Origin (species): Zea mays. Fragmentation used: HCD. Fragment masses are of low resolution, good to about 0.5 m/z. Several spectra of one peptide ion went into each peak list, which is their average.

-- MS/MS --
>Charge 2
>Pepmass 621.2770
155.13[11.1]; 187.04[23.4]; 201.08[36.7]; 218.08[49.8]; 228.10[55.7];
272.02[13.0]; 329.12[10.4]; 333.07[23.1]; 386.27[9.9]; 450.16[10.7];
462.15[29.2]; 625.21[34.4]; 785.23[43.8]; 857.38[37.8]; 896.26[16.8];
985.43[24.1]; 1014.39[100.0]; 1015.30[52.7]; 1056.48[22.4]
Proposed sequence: VQTQC[Carbamidomethyl]YEDAK - near certain, 99%
Molecular formula: C51H80N14O20S
Calculated mass: 1240.5394 Da
Explained intensity: 75%
Assigned peaks:
* 218.08 = y2 +AK
* 333.07 = y3 +D
* 462.15 = y4 +E
* 625.21 = y5 +Y
* 785.23 = y6 +C[Carbamidomethyl]
* 1014.39 = y8 +TQ
* 228.10 = b2 +VQ
* 329.12 = b3 +T
* 201.08 = y2-NH3
* 896.26 = y7-NH3
* 1015.30 = y8 isotope